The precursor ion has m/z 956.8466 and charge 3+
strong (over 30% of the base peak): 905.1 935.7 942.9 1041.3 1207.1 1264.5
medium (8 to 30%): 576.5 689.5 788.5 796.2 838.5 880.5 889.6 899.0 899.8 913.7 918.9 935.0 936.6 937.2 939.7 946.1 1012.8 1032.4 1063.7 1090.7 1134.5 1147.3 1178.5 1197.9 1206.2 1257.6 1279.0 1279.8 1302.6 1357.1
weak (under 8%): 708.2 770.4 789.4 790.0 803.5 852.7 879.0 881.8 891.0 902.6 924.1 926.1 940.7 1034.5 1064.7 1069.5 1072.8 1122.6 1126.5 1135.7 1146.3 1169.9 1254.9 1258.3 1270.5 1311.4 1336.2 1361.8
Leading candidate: [Carbamyl]-IGQDGPNLLDVIRNGEAQFVINTLTK (likely)
Measured neutral mass: 2867.518 Da
Identified fragments: y5+ = 576.5 | y6+ = 689.5 | y7+ = 788.5 | y7+ isotope = 789.4 | y14++ = 796.2 | b15++ = 803.5 | b8+ = 838.5 | y15++ = 852.7 | y25+++ = 905.1 | y8+ = 935.7 | y8+ isotope = 936.6 | b19++ = 1041.3 | y9+ = 1063.7 | y9+ isotope = 1064.7 | y19++ = 1072.8 | b20++ = 1090.7 | y10+ = 1134.5 | y10+ isotope = 1135.7 | b21++ = 1147.3 | y21++ = 1178.5 | y22-H2O++ = 1197.9 | y22++ = 1207.1 | b23++ = 1254.9 | y23++ = 1264.5 | b24++ = 1311.4 | y25++ = 1357.1 | b25++ = 1361.8

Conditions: Species sampled: Bacillus subtilis subsp. subtilis str. 168. Experimental condition: strain: 168 trp+; material: cells; extract: Lys-C digest; method: LTQ Orbitrap Elite, CID. Fragmentation = CID. MS2 resolution: low (0.5 m/z tolerance).